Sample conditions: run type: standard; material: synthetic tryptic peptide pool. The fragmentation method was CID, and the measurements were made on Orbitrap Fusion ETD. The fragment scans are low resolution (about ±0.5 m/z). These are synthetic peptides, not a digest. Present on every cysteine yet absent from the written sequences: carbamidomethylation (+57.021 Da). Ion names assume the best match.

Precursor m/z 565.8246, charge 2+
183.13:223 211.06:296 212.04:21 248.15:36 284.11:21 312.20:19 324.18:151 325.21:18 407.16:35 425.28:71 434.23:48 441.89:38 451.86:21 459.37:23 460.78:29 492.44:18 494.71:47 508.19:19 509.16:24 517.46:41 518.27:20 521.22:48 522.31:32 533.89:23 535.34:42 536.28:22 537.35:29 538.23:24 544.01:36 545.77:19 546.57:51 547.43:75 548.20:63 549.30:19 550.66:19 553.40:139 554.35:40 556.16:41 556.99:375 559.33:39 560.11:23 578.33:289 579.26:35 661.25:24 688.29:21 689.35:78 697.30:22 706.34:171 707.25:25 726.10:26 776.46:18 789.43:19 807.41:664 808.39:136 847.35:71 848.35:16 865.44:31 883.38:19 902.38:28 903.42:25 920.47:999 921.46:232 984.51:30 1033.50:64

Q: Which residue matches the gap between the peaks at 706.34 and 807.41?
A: Observed 101.07, residue mass 101.05, matched to threonine (T).

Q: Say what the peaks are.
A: 248.15 y2; 434.23 y4; 521.22 y5; 578.33 y6; 706.34 y7; 807.41 y8; 920.47 y9; 460.78 y9^2+; 1033.50 y10; 211.06 b2; 324.18 b3; 425.28 b4; 553.40 b5; 697.30 b7; 984.51 b10; 688.29 y7-H2O; 689.35 y7-NH3; 902.38 y9-H2O; 407.16 b4-H2O; 535.34 b5-H2O; 865.44 b9-H2O; 183.13 a2; 556.99 p-H2O^2+; 554.35 b5 M+1; 579.26 y6 M+1; 707.25 y7 M+1; 808.39 y8 M+1; 921.46 y9 M+1

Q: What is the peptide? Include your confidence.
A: PIITQGSSVTK
Estimated probability: 99%

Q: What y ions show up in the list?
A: y2, y4, y5, y6, y7, y8, y9 and y10.

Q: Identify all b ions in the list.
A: b2, b3, b4, b5, b7 and b10.